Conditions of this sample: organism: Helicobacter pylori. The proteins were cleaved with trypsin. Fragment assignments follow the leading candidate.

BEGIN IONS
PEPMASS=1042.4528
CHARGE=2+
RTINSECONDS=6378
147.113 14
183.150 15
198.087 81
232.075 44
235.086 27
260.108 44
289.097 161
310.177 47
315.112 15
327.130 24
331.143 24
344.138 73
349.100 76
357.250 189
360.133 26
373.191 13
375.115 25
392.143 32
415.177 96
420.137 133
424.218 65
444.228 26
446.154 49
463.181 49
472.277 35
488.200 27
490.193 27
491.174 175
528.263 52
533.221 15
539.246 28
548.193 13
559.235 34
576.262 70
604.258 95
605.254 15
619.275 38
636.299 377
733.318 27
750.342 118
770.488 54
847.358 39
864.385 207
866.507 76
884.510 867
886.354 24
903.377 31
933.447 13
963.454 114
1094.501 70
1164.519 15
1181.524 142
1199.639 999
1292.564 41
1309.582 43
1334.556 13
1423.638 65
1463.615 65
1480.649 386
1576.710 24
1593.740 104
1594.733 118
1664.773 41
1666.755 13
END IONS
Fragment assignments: 147.113 y1 +K, 310.177 y2 +Y, 424.218 y3 +N, 539.246 y4 +D, 636.299 y5 +P, 750.342 y6 +N, 864.385 y7 +N, 963.454 y8 +V, 1094.501 y9 +M, 1181.524 y10 +S, 1309.582 y11 +Q, 1423.638 y12 +N, 1480.649 y13 +G, 1593.740 y14 +I, 1664.773 y15 +A, 232.075 b2 +AC(cam), 289.097 b3 +G, 420.137 b4 +M, 491.174 b5 +A, 604.258 b6 +I, 903.377 b9 +GNQ, 1334.556 b13, 619.275 y5-17, 733.318 y6-17, 847.358 y7-17, 1292.564 y11-17, 1463.615 y13-17, 1576.710 y14-17, 886.354 b9-17, 392.143 a4, 463.181 a5, 576.262 a6, 260.108 internal GMA, 327.130 internal NPD, 349.100 internal C(cam)GM, 373.191 internal GMAI, 490.193 internal PDNY, 1594.733 y14 M+1
Interpretation: AC(cam)GMAIGNQSMVNNPDNYK (strong)
PTMs: carbamidomethylation on C2; Mass error: -0.5 ppm; Bonds covered: 17 of 18; Residues whose order the peaks leave open: A1-C2